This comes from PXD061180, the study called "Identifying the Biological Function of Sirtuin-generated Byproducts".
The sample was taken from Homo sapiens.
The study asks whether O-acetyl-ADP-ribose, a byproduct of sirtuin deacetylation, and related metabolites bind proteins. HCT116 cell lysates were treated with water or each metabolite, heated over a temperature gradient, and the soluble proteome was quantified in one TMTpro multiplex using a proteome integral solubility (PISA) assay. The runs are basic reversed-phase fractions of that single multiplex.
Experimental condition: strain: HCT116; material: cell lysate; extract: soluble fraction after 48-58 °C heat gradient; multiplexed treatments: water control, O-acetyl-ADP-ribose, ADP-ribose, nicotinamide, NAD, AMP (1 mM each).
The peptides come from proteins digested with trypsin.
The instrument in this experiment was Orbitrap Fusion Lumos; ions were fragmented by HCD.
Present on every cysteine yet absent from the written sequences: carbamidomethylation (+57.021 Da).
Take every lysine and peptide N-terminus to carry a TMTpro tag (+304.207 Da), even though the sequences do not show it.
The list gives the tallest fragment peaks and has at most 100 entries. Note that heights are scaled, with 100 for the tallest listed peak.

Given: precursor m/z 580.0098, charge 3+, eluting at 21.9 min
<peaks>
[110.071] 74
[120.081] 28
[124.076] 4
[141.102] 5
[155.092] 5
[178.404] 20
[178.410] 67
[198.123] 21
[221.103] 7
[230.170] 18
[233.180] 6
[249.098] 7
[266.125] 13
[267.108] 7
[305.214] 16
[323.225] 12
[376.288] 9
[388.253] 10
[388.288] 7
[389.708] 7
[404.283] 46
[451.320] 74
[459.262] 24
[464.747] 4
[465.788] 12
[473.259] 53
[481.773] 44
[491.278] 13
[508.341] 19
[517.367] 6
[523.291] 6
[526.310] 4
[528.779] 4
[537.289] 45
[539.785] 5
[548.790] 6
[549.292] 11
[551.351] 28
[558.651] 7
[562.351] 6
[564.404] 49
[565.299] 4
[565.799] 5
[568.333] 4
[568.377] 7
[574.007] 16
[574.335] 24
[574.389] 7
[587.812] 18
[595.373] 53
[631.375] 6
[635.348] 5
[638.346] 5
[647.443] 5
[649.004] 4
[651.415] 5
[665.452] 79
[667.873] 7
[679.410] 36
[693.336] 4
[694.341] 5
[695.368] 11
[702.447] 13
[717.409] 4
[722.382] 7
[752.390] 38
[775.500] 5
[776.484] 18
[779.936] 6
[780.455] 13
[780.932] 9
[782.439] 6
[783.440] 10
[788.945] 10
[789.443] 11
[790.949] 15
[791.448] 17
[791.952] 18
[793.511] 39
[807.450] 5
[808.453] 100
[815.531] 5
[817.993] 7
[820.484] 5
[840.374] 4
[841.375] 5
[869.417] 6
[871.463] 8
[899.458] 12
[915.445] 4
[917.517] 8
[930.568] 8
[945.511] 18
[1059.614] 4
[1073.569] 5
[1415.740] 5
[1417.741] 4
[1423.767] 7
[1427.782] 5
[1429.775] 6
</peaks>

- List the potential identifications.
  VFQEHQTLK
Match confidence: almost certain, 99%
Alternatives: none close

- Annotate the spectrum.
  451.32,y1
564.40,y2
665.45,y3
793.51,y4
930.57,y5
465.79,y5^2
1059.61,y6
667.87,y8^2
404.28,b1
551.35,b2
679.41,b3
808.45,b4
945.51,b5
473.26,b5^2
1073.57,b6
537.29,b6^2
587.81,b7^2
647.44,y3-H2O
775.50,y4-H2O
776.48,y4-NH3
388.25,y4-H2O^2
464.75,b5-NH3^2
528.78,b6-NH3^2
635.35,b8-H2O^2
376.29,a1
651.42,a3
780.46,a4
917.52,a5
574.01,p-H2O^3
574.34,p-NH3^3
249.10,internal EH-H2O
266.13,internal HQ
267.11,internal EH
110.07,imm. H
120.08,imm. F
305.21,tag ion

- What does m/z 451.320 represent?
  What appears at m/z 451.320 is y1, namely the last residue (K), charge 1+.

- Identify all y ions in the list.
  y1, y2, y3, y4, y5, y6 and y8.